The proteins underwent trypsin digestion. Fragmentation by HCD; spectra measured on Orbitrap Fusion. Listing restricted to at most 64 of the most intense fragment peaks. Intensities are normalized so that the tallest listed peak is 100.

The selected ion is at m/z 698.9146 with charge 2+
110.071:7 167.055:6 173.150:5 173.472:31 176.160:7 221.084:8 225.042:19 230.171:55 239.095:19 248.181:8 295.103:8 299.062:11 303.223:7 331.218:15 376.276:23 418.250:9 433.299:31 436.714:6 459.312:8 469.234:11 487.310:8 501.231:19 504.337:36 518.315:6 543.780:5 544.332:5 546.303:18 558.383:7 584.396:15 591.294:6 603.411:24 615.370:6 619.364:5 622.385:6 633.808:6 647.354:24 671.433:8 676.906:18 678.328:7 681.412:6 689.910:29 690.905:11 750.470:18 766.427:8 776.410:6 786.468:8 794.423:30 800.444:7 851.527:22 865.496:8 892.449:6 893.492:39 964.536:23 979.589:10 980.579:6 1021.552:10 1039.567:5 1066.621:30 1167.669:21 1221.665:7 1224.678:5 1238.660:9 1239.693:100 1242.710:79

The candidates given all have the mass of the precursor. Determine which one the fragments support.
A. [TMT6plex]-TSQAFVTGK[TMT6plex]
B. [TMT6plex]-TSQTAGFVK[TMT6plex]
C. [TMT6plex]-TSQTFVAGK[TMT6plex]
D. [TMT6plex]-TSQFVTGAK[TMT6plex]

Answer: C ([TMT6plex]-TSQTFVAGK[TMT6plex]). Tally of matched b and y ions: 10 for A, 10 for B, 16 for C and 10 for D.

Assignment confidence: almost certain
Peak labels: tag ion 230.171; a1 303.223; b1 331.218; y1 376.276; b2 418.250; y2 433.299; y3-NH3 487.310; y3 504.337; a3 518.315; b3 546.303; y4 603.411; a4 619.364; b4 647.354; parent-H2O++ 689.910; y5 750.470; a5 766.427; b5-H2O 776.410; b5 794.423; y6 851.527; a6 865.496; b6 893.492; b7 964.536; y7 979.589; b8 1021.552; y8 1066.621